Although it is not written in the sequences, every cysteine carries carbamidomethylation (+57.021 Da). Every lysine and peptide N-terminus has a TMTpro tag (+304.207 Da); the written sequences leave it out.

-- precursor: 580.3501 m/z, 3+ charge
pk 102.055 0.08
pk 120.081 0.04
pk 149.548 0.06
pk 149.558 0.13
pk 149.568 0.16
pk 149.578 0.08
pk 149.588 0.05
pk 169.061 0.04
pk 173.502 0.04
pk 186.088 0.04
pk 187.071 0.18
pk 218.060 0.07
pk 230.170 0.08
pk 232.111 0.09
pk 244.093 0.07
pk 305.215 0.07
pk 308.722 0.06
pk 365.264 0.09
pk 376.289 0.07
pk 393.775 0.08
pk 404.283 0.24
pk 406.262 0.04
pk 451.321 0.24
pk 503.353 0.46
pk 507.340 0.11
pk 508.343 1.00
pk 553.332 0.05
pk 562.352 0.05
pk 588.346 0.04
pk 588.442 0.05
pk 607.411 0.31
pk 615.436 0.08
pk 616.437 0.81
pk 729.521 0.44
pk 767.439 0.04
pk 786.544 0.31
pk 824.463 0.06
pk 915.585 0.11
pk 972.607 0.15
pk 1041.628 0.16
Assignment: VVLLGEGCVGK [0.99]
Modifications: only the fixed ones | Formula: C65[13C]14H137N15[15N]4O21S | Precursor error: -1.4 ppm | Explained intensity: 75% | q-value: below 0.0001 | Source protein: Ras-related protein Rab-21 (Rab21, P35282) | Position in protein: 20-30 | Taxon: Mus musculus | Order taken from the database: none
Annotation: 508.34 (y2) | 616.44 (b3) | 503.35 (b2) | 729.52 (b4) | 607.41 (y3) | 786.54 (b5) | 451.32 (y1) | 404.28 (b1) | 187.07 (internal GE) | 972.61 (b7) | 915.59 (b6) | 102.06 (E immonium) | 376.29 (a1) | 305.22 (whole tag) | 244.09 (internal GEG) | 218.06 (internal GC) | 824.46 (y5) | 588.44 (a3) | 169.06 (internal GE-H2O) | 767.44 (y4)

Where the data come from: Biological source: Mus musculus. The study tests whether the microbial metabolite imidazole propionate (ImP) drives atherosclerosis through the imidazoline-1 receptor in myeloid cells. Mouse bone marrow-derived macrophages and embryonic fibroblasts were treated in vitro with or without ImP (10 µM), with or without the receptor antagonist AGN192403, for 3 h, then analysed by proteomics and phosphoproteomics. Peptides were produced with trypsin as the protease. The instrument was Orbitrap Fusion, and the fragmentation method was HCD.